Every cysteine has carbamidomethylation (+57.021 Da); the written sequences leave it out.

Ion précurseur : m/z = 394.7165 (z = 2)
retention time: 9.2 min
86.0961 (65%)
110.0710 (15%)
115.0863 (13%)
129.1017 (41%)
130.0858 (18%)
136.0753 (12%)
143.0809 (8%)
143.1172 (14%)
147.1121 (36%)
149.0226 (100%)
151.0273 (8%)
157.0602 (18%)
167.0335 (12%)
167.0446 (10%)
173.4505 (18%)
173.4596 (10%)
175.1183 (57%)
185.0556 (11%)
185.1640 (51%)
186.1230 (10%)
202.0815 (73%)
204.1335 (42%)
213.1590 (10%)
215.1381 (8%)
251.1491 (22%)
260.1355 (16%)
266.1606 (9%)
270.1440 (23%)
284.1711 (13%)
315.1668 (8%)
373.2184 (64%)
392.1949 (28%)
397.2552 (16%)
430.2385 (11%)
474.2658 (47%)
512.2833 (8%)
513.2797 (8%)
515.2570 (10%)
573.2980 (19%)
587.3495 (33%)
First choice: SNITPTR [fairly confident, 85%]
Mods: none
Chemical formula: C32H57N11O12
Mass error: -0.5 ppm
Matched intensity: 36%
Backbone bonds with an ion: 4 of 6
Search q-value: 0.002
Protein match: Acetyl-coenzyme A carboxylase carboxyl transferase subunit beta (accD, P0A9Q6)
Organism: Escherichia coli
Stretches of unproven order: S1-N2, P5-T6
Ions assigned:
86.0961 (65%) immonium L/I
110.0710 (15%) none
115.0863 (13%) none
129.1017 (41%) none
130.0858 (18%) none
136.0753 (12%) none
143.0809 (8%) none
143.1172 (14%) none
147.1121 (36%) none
149.0226 (100%) none
151.0273 (8%) none
157.0602 (18%) none
167.0335 (12%) none
167.0446 (10%) none
173.4505 (18%) none
173.4596 (10%) none
175.1183 (57%) y1
185.0556 (11%) b2-NH3
185.1640 (51%) none
186.1230 (10%) none
202.0815 (73%) b2
204.1335 (42%) none
213.1590 (10%) none
215.1381 (8%) none
251.1491 (22%) none
260.1355 (16%) none
266.1606 (9%) none
270.1440 (23%) none
284.1711 (13%) none
315.1668 (8%) b3
373.2184 (64%) y3
392.1949 (28%) none
397.2552 (16%) none
430.2385 (11%) none
474.2658 (47%) y4
512.2833 (8%) none
513.2797 (8%) none
515.2570 (10%) none
573.2980 (19%) none
587.3495 (33%) y5

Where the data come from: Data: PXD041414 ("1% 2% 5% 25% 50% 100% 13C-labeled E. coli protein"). Sample species: Escherichia coli. The sample: material: cells; medium: M9 minimal medium with glucose; extract: TCA-acetone protein extract, FASP tryptic digest; treatment: 13C-glucose labelling; dose: 5% 13C atom abundance. The peptides come from proteins digested with trypsin. The spectra come from Orbitrap Fusion, and fragmentation was by HCD.